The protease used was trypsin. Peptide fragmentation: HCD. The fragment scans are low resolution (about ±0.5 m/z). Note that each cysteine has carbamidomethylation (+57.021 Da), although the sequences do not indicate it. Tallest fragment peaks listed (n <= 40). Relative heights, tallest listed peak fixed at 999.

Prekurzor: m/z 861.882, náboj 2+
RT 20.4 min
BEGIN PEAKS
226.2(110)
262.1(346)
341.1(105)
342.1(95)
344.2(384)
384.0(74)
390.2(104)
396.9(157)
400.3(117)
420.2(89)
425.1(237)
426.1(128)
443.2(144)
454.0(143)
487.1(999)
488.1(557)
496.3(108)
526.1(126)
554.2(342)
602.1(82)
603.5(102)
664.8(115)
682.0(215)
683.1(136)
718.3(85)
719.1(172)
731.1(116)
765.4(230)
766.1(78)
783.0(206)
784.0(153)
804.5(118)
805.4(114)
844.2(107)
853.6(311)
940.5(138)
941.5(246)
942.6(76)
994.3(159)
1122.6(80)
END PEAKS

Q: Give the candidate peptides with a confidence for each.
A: DGDHEQTPIQDPQDK
Assignment confidence: secure

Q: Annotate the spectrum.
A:
262.1 → y2
390.2 → y3
425.1 → b4
487.1 → y4
526.1 → a5
554.2 → b5
718.3 → y12 2+
804.5 → y14 2+
940.5 → y8

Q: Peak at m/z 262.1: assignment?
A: mz=262.1; ion=y2; description=the last 2 residues (DK), charge 1+

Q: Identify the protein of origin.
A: Anti-sigma-I factor RsgI (rsgI, O31655), residues 305 to 319.